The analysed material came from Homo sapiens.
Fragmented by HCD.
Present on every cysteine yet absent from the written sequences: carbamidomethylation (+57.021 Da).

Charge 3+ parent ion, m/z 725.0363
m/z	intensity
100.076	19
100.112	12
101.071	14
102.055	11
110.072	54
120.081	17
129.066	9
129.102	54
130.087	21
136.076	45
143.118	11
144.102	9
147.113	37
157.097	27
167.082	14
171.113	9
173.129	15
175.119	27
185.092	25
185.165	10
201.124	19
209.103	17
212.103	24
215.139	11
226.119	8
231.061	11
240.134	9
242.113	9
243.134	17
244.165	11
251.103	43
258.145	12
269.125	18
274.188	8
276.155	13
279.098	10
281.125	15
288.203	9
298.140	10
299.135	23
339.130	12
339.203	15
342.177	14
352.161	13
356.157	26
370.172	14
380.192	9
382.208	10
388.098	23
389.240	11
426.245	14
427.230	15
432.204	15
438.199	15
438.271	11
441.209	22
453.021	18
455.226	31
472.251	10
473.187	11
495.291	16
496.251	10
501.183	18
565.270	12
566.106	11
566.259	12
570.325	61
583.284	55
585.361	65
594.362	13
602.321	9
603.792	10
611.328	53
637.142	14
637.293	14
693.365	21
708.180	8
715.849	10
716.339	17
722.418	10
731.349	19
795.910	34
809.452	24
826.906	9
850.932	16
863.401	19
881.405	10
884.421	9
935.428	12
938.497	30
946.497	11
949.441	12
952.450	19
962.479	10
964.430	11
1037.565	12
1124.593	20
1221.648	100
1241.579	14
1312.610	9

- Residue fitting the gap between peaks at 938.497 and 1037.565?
  For a gap of 99.068, the match is valine (V), with residue mass 99.068.

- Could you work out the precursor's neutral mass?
  Taking the proton mass 1.00728 off the m/z and then multiplying by 3 gives 2172.087 Da.

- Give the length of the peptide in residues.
  Residue count: 21.

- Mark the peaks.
  101.071: immonium Q, 102.055: immonium E, 110.072: immonium H, 129.102: y1-H2O, 130.087: y1-NH3, 147.113: y1, 157.097: a2, 167.082: b2-H2O, 185.092: b2, 212.103: int PN, 215.139: int LE-CO, 226.119: int QP, 242.113: b3, 243.134: int LE, 258.145: y2-H2O, 269.125: int PGN, 276.155: y2, 281.125: int PNS-H2O, 299.135: int PNS, 339.130: b4-NH3, 342.177: int NVQ, 356.157: b4, 370.172: int PNSA, 389.240: y3, 427.230: a5, 438.199: b5-NH3, 455.226: b5, 496.251: int PGNVQ, 565.270: b6-H2O, 566.259: b6-NH3, 583.284: b6, 585.361: y5, 602.321: y11-H2O^2, 611.328: y11^2, 637.293: int PSVESH, 722.418: y6, 795.910: y15^2, 809.452: y7, 850.932: y16-H2O^2, 863.401: b9-H2O, 881.405: b9, 884.421: b18-NH3^2, 935.428: b10-NH3, 938.497: y8, 952.450: b10, 1037.565: y9, 1124.593: y10, 1221.648: y11

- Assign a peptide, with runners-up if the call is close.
  SPGNVQPNSAPSVESHPVLEK
Chance of being right: 0.98
Next best: none

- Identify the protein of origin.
  YTH domain-containing family protein 1 (YTHDF1, Q9BYJ9), residues 350 to 370.

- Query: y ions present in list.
  y1, y2, y3, y5, y6, y7, y8, y9, y10, y11 and y15.